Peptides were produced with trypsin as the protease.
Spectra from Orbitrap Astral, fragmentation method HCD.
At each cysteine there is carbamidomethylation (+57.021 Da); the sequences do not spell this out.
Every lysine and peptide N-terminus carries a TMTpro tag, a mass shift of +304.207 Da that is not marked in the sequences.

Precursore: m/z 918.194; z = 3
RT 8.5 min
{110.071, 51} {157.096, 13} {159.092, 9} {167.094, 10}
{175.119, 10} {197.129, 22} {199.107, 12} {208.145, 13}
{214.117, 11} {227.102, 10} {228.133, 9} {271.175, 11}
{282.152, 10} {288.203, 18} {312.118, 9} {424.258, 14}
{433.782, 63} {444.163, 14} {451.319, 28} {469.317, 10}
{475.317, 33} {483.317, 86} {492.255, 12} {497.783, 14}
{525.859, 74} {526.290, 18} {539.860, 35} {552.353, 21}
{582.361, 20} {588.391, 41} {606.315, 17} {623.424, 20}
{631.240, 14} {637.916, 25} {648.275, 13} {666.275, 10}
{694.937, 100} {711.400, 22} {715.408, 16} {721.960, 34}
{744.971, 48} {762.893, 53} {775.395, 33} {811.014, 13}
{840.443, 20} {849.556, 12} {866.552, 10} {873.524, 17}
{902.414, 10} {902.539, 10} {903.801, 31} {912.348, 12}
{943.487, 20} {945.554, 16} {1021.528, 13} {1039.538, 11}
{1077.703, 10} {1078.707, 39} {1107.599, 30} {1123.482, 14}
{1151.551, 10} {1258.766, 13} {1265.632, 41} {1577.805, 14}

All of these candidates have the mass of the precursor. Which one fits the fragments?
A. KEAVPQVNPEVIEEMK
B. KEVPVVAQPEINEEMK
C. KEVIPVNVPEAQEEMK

C, KEVIPVNVPEAQEEMK.

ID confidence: 0.99
Explained peaks: 433.782 = b2++, 451.319 = y1, 483.317 = b3++, 539.860 = b4++, 582.361 = y2, 588.391 = b5++, 637.916 = b6++, 694.937 = b7++, 711.400 = y3, 840.443 = y4, 866.552 = b2, 1021.528 = y6-H2O, 1039.538 = y6, 1078.707 = b4, 1151.551 = y7-NH3, 1265.632 = y8, 1577.805 = y11